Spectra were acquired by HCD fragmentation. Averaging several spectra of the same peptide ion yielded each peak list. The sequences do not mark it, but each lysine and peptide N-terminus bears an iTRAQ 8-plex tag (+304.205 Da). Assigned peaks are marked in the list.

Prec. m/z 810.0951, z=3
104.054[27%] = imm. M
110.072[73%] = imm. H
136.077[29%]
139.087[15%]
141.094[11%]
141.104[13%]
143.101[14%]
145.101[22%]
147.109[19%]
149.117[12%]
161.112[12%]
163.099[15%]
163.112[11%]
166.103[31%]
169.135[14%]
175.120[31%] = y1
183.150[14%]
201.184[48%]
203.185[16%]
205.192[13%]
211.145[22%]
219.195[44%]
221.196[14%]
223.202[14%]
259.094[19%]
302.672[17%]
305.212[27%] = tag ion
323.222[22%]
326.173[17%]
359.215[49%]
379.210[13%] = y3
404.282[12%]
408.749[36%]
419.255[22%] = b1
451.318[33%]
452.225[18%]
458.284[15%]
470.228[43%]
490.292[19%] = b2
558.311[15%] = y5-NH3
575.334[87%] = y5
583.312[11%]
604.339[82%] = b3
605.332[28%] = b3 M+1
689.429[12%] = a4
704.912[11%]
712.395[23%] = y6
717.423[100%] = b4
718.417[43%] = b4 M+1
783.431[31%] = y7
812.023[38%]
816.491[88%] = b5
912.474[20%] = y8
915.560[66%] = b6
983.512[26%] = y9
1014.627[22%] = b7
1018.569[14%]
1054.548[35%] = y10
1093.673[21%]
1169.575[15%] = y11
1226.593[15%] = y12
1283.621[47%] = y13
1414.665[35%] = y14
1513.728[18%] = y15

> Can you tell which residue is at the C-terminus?
Arginine, R.

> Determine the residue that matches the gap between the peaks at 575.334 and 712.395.
Subtraction gives 137.061, which matches the residue mass of histidine (H) (137.059).

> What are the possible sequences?
NANLVVVMGGN[Deamidated]AAEAHPVGFR
Confidence in the match: confident, 99%

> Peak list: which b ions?
b1, b2, b3, b4, b5, b6 and b7.